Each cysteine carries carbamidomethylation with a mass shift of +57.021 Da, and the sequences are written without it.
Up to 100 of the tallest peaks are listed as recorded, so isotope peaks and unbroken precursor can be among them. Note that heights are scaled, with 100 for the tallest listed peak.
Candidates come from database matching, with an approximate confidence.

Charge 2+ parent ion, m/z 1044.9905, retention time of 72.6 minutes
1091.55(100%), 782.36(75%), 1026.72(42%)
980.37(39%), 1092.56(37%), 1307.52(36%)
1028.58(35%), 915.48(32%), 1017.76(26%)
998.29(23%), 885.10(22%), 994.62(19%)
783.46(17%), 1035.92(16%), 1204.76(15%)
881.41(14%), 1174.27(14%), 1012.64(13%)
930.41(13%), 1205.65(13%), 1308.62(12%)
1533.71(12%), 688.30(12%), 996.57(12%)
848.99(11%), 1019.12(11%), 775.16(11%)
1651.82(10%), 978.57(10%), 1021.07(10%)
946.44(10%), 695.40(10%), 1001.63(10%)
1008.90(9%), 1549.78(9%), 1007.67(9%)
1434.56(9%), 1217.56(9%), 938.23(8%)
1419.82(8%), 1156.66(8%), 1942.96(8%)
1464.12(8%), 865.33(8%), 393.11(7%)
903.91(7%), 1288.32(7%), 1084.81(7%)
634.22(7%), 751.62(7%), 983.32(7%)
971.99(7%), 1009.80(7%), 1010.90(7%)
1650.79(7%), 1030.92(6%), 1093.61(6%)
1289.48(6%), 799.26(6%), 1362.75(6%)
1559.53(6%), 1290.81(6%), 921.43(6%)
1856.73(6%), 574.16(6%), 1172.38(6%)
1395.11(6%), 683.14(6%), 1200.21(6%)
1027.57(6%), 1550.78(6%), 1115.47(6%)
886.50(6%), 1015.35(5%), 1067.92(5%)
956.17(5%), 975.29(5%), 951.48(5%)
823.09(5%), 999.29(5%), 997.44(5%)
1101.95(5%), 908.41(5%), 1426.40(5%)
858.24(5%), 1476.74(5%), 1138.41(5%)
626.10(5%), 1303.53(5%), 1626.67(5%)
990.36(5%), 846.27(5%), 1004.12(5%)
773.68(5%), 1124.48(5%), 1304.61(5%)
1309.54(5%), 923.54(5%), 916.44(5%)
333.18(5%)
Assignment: SMGYTDDDLPLVSFQSVSK
Confidence: 0.99
Mods: none
Molecular formula: C91H141N21O33S
Monoisotopic mass: 2087.9721 Da
Precursor mass error: -2.7 ppm
Matched intensity: 45%
Bond coverage: 12 of 18
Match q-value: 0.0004
Residues whose order the peaks leave open: M2-Y4, F14-S16, V17-S18
What each peak is: y3 333.18; y6 695.40; y7 782.36; y8 881.41; y9 994.62; y10 1091.55; y11 1204.76; y13 1434.56; y14 1549.78; y15 1650.79; y18(2+) 1001.63; b8 885.10; b9 998.29; b12 1307.52; b18 1942.96; b9-H2O 980.37; b15-H2O 1651.82; parent-H2O(2+) 1035.92; y7 isotope 783.46; b9 isotope 999.29; y10 isotope 1092.56; y11 isotope 1205.65; b12 isotope 1308.62; y14 isotope 1550.78

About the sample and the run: Proteins were digested with trypsin. Which fragmentation method? CID. Fragment masses are of low resolution, good to about 0.5 m/z.